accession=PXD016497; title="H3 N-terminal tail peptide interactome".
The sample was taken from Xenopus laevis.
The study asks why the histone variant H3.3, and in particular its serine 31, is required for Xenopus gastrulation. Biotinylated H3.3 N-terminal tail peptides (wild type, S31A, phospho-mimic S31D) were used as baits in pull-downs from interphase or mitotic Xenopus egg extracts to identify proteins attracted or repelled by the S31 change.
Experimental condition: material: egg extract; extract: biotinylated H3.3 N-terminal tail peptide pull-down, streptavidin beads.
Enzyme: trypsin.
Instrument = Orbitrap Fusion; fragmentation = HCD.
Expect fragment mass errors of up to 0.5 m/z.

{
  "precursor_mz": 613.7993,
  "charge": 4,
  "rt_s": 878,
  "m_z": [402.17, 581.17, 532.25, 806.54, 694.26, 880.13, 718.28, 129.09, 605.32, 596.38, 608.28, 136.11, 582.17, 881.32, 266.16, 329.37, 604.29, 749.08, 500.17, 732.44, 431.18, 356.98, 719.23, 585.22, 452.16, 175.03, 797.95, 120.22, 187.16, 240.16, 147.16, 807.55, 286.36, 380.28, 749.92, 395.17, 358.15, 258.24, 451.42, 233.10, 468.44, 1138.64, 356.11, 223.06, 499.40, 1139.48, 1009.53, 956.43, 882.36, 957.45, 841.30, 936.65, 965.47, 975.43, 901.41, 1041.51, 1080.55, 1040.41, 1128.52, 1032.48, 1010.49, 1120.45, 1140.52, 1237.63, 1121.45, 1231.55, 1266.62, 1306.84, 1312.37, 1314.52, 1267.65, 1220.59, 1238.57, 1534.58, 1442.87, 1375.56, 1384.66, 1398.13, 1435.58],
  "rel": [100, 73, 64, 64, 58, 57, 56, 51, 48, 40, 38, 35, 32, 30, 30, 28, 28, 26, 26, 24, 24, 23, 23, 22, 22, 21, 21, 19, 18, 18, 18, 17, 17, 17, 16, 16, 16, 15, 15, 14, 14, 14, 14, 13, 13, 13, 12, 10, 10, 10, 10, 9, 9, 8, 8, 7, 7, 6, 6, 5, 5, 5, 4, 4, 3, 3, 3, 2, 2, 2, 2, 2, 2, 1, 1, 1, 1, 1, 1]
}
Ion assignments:
175.03 y1
431.18 y3
532.25 y4
718.28 y6
1009.53 y8
1138.64 y9
1266.62 y10
749.08 y12++
806.54 y13++
880.13 y14++
936.65 y15++
266.16 b2
395.17 b3
452.16 b4
581.17 b5
694.26 b6
841.30 b7
956.43 b8
1314.52 b11
608.28 b15+++
1120.45 y9-H2O
1040.41 b9-NH3
585.22 b10-NH3++ or b10-H2O++
136.11 imm. Y
582.17 b5 isotope
719.23 y6 isotope
1010.49 y8 isotope
1121.45 y9-H2O isotope
1267.65 y10 isotope
Assignment: HQEGEIFDTEKEKYSVTQQR
How sure: secure, 99%
Not ruled out: none found
Modified residues: none | Chemical formula: C105H162N30O38 | Theoretical neutral mass: 2451.1666 Da | Precursor mass error: +0.6 ppm | Bonds covered: 15 of 19 | Measured neutral mass: 2451.168 Da | Residues the ladder does not order: H1-Q2, T9-E10, K13-Y14